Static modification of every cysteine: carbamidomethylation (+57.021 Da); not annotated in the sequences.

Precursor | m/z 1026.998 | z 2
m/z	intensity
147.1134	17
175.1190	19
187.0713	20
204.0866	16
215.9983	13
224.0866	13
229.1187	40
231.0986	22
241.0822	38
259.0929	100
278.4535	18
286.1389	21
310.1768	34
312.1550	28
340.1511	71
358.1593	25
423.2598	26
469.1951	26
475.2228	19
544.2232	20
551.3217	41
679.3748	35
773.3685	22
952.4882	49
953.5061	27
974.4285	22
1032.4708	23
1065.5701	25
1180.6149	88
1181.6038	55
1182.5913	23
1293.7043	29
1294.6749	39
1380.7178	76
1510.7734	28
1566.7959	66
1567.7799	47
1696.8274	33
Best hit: EEVEGESLDLCLQQLYK
Probability: 0.99
Explained intensity: 66%
Bond coverage: 14 of 16
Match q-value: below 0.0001
Taxon: Mus musculus
Residues whose order the peaks leave open: C11-L12
Matched peaks:
y(1) 147.1134
y(2) 310.1768
y(3) 423.2598
y(4) 551.3217
y(5) 679.3748
y(7) 952.4882
y(8) 1065.5701
y(9) 1180.6149
y(10) 1293.7043
y(11) 1380.7178
y(13) 1566.7959
b(2) 259.0929
b(3) 358.1593
b(5) 544.2232
b(2)-H2O 241.0822
b(3)-H2O 340.1511
b(4)-H2O 469.1951
a(2) 231.0986
internal EG 187.0713
internal EV 229.1187
internal VEG 286.1389

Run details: The sample is from Mus musculus. Digest: trypsin. Measured on Q Exactive (HCD).